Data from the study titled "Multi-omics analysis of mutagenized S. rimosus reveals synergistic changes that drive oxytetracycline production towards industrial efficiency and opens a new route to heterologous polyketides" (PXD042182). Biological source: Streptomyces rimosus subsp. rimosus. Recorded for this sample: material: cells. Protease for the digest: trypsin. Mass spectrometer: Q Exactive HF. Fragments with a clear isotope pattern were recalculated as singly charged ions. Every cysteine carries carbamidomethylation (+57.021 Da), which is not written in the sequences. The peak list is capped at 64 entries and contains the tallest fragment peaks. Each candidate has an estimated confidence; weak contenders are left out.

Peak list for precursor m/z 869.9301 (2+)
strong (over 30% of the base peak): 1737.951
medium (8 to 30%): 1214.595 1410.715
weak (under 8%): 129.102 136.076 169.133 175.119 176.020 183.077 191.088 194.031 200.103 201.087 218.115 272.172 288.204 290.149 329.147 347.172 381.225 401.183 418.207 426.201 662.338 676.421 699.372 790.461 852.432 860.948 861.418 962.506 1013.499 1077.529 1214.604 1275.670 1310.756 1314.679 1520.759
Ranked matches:
1. [Acetyl]-SAQPVHDGDGGPPPLPR (99%)
Mods: acetylation on the N-terminus
Chemical formula: C75H115N23O25
Monoisotopic mass: 1737.8434 Da
Mass error: +1.3 ppm
Share of listed intensity explained: 30%
From protein: Anti-sigma factor (SRIMR7_41485, A0ABY3ZEK6)
Measured neutral mass: 1737.846 Da
Residues the ladder does not order: S1-A2, G8-D9, P12-L15
Peak annotations: 175.119 (y1), 272.172 (y2), 676.421 (y6), 790.461 (y8), 962.506 (y10), 1077.529 (y11), 1214.595 (y12), 1410.715 (y14), 201.087 (b2), 329.147 (b3), 426.201 (b4), 1520.759 (y15-H2O), 183.077 (b2-H2O), 861.418 (parent-NH3²⁺)